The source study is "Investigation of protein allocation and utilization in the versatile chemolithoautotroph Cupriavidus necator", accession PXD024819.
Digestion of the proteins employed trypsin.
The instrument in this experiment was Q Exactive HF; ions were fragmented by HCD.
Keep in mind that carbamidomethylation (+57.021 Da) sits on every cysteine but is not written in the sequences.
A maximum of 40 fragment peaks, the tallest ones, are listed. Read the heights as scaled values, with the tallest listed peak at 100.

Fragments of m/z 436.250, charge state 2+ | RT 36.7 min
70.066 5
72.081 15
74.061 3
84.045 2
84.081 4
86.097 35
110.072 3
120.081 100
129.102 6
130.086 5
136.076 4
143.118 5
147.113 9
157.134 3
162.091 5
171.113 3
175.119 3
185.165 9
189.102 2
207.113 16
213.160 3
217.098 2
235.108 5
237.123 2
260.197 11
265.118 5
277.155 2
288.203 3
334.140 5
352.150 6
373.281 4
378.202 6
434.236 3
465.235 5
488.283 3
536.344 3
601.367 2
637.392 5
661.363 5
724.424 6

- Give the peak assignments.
  y1+ +K = 147.113; y2+ +I = 260.197; y3+ +I = 373.281; y4+ +Y = 536.344; y5+ +T = 637.392; y6+ +S = 724.424; b2+ +FS = 235.108; y1-H2O+ = 129.102; y1-NH3+ = 130.086; b2-H2O+ = 217.098; a2+ = 207.113; internal TY-CO = 237.123; internal TY = 265.118; internal YI = 277.155; internal STY-H2O = 334.140; internal STY = 352.150; internal TYI = 378.202; internal STYI = 465.235; imm T = 74.061; imm K-NH3 = 84.081; imm L/I = 86.097; imm F = 120.081; imm Y = 136.076

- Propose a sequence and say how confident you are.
  FSTYIIK, probability 0.99

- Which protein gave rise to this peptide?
  Aspartate 1-decarboxylase (panD, Q9ZHI5), residues 55 to 61.

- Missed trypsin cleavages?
  There are none.

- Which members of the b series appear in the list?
  b2.